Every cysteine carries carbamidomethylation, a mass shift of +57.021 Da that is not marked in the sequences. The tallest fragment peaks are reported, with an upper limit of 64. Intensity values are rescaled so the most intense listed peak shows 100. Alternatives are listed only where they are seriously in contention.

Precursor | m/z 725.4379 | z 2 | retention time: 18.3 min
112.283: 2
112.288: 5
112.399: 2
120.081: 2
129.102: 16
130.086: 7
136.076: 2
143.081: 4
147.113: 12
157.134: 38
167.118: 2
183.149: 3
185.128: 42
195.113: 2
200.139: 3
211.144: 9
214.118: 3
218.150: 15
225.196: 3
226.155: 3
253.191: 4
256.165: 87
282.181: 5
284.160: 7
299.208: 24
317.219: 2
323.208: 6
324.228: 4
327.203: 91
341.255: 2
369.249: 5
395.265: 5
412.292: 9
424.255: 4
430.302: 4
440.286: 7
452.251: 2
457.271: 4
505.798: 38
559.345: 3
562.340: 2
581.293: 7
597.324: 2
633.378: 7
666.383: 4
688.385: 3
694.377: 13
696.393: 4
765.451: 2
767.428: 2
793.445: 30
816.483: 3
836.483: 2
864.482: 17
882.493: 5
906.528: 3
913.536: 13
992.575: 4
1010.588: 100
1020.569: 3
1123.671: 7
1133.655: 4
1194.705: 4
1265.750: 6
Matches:
1) AIAALPPKEELVAK | 0.99
Theoretical neutral mass: 1448.8603 Da
Error: +0.7 ppm
Share of listed intensity explained: 85%
Backbone bonds with an ion: 12 of 13
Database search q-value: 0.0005
Organism: Acetivibrio thermocellus
Neutral mass: 1448.861 Da
Fragment annotation:
  129.102 y1-H2O
  130.086 y1-NH3
  143.081 internal AA
  147.113 y1
  157.134 a2
  167.118 b2-H2O
  183.149 internal LP-CO
  185.128 b2
  195.113 internal PP
  200.139 y2-H2O
  211.144 internal LP
  218.150 y2
  226.155 internal PK
  256.165 b3
  282.181 internal ALP
  299.208 y3-H2O
  317.219 y3
  323.208 internal PPK
  327.203 b4
  369.249 internal IAAL
  412.292 y4-H2O
  430.302 y4
  440.286 b5
  452.251 internal PPKE
  457.271 y8^2+
  505.798 y9^2+
  559.345 y5
  562.340 y10^2+
  581.293 internal PPKEE
  597.324 internal PKEEL
  633.378 y12^2+
  688.385 y6
  694.377 internal PPKEEL
  696.393 internal PKEELV
  816.483 y7
  913.536 y8
  992.575 y9-H2O
  1010.588 y9
  1020.569 b10
  1123.671 y10
  1133.655 b11
  1194.705 y11
  1265.750 y12

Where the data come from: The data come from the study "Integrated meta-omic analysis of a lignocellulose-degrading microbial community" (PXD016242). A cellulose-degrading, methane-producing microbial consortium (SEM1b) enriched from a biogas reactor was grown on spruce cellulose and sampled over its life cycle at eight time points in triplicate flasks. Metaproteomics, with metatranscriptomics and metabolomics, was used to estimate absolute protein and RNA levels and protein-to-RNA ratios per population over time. Sample conditions: organism: SEM1b microbial consortium (Ruminiclostridium thermocellum, Coprothermobacter proteolyticus, Methanothermobacter thermautotrophicus and others); material: cells from culture; medium: spruce cellulose medium; time: 13 h. Enzymatic digestion was performed using trypsin. Setup: Q Exactive, HCD.